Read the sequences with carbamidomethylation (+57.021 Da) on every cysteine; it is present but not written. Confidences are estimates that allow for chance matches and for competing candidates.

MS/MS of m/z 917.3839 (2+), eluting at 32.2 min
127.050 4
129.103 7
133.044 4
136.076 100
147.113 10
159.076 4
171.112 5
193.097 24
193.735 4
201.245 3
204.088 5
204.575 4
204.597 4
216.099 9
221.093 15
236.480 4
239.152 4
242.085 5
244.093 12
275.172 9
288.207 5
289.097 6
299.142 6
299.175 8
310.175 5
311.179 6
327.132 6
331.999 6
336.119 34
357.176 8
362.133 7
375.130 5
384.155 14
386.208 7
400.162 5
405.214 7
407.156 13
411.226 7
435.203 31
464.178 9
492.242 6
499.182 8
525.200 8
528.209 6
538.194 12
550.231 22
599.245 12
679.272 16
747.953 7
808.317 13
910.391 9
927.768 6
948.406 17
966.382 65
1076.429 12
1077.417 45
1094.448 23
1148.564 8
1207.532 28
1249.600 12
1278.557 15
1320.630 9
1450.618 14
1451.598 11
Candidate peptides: {"GYYGDALQGTEEDCQK": 0.99}
Modified residues: only the fixed ones
Calculated monoisotopic mass: 1832.7523 Da
Precursor mass error: +0.5 ppm
Backbone bonds with an ion: 12 of 15
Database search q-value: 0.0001
Explained peaks: 147.113 is y(1), 275.172 is y(2), 435.203 is y(3), 550.231 is y(4), 679.272 is y(5), 808.317 is y(6), 966.382 is y(8), 1094.448 is y(9), 1207.532 is y(10), 1278.557 is y(11), 1450.618 is y(13), 221.093 is b(2), 384.155 is b(3), 129.103 is y(1)-H2O, 1076.429 is y(9)-H2O, 1077.417 is y(9)-NH3, 538.194 is b(5)-H2O, 193.097 is a(2), 159.076 is int. GT, 244.093 is int. GDA, 289.097 is int. CQ, 299.142 is int. YY-CO, 327.132 is int. YY, 336.119 is int. YGD, 357.176 is int. GDAL, 407.156 is int. YGDA, 499.182 is int. YYGD, 133.044 is immonium C(cam), 136.076 is immonium Y

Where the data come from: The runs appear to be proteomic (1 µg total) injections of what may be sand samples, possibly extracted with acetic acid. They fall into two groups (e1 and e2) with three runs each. The proteins underwent trypsin digestion. The peptide ions were fragmented by HCD.